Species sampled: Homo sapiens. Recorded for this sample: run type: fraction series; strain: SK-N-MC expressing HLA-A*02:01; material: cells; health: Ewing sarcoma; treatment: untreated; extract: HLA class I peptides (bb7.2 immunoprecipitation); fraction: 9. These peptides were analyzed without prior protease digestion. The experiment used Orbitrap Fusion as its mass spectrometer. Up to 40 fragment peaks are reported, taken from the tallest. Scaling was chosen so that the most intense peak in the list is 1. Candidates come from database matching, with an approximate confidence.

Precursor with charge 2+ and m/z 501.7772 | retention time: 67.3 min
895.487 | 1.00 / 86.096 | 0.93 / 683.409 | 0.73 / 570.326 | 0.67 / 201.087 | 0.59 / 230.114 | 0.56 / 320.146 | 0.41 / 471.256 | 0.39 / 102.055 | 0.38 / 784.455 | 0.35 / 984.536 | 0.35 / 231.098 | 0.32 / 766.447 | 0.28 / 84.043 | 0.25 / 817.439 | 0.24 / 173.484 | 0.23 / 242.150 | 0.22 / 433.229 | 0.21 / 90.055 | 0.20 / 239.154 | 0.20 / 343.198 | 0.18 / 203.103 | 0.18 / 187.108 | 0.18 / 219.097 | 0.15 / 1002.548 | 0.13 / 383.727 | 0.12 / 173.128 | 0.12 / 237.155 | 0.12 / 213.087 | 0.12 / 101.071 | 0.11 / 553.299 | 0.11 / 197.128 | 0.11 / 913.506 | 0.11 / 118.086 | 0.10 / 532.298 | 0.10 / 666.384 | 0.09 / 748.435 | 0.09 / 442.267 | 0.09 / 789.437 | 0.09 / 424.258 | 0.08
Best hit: TQLQVLTEA
P(correct): 99%
Mods: none
Precursor error: +0.5 ppm
Intensity explained: 79%
Bonds covered: 7 of 8
Protein: Peflin (PEF1, Q9UBV8)
Position in protein: 248-256
Protein's organism: Homo sapiens
Annotated peaks:
- y1 +A, 90.055
- y2 +E, 219.097
- y3 +T, 320.146
- y4 +L, 433.229
- y5 +V, 532.298
- b2 +TQ, 230.114
- b3 +L, 343.198
- b4 +Q, 471.256
- b5 +V, 570.326
- b6 +L, 683.409
- b7 +T, 784.455
- b8 +E, 913.506
- y2-H2O, 201.087
- b2-NH3, 213.087
- b5-NH3, 553.299
- b6-NH3, 666.384
- b7-H2O, 766.447
- b8-H2O, 895.487
- precursor, 1002.548
- int TE-CO, 203.103
- int TE, 231.098
- int QL, 242.150
- int QVLT, 442.267
- imm(L/I), 86.096
- imm(Q), 101.071
- imm(E), 102.055